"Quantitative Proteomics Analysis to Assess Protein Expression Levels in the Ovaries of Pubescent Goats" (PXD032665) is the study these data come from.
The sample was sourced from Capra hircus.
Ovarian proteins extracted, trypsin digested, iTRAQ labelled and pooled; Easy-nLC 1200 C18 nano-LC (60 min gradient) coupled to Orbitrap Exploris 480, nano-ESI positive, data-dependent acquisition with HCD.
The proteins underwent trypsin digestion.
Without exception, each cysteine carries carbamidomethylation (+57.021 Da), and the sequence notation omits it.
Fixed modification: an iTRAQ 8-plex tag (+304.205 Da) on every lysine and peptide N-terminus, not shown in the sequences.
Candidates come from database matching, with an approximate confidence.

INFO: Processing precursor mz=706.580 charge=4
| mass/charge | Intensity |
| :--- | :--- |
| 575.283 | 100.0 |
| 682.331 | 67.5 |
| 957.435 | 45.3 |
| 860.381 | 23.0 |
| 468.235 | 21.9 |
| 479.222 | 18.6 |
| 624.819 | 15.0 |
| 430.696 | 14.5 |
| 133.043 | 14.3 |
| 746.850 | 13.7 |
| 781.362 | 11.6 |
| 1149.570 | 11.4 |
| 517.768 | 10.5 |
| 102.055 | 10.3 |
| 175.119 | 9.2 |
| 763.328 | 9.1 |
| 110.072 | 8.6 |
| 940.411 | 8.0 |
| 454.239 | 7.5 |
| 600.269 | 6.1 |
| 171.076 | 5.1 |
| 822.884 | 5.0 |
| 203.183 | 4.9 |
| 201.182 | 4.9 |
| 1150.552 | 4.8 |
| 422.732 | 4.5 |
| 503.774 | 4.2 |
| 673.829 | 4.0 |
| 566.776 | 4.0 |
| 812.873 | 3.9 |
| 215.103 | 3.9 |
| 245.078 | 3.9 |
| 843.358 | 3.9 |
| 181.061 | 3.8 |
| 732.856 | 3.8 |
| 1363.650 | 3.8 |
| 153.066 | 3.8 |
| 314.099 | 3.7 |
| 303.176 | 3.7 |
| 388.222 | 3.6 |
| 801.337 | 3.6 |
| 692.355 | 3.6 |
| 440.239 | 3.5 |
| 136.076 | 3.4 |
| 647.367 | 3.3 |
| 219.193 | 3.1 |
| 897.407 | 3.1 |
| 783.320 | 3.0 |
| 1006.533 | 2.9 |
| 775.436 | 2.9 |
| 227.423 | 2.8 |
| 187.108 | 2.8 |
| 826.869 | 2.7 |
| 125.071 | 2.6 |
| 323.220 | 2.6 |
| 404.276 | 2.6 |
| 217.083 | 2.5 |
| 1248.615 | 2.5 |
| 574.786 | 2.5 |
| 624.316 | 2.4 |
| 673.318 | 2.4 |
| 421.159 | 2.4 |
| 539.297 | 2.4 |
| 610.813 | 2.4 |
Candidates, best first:
- RGEQCVDVDECTIPPYCHQR: 99%
Modifications: only the fixed ones
Monoisotopic mass: 2822.2841 Da
Bonds covered: 16 of 19
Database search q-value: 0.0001
Observed mass: 2822.291 Da
Residues whose order the peaks leave open: R1-E3, T12-I13
Matched peaks: 175.119 (y1 +R), 303.176 (y2 +Q), 440.239 (y3 +H), 600.269 (y4 +C), 763.328 (y5 +Y), 860.381 (y6 +P), 430.696 (y6++), 957.435 (y7 +P), 479.222 (y7++), 647.367 (b3 +RGE), 775.436 (b4 +Q), 388.222 (b4++), 468.235 (b5++ +C), 517.768 (b6++ +V), 1149.570 (b7 +D), 575.283 (b7++), 1248.615 (b8 +V), 624.819 (b8++), 1363.650 (b9 +D), 682.331 (b9++), 746.850 (b10++ +E), 826.869 (b11++ +C), 843.358 (y6-NH3), 940.411 (y7-NH3), 566.776 (b7-NH3++), 673.318 (b9-H2O++), 673.829 (b9-NH3++), 187.108 (int VD-CO), 215.103 (int VD), 217.083 (int DE-CO), 245.078 (int DE), 783.320 (int PPYCHQ), 102.055 (imm E), 110.072 (imm H), 133.043 (imm C(cam)), 136.076 (imm Y)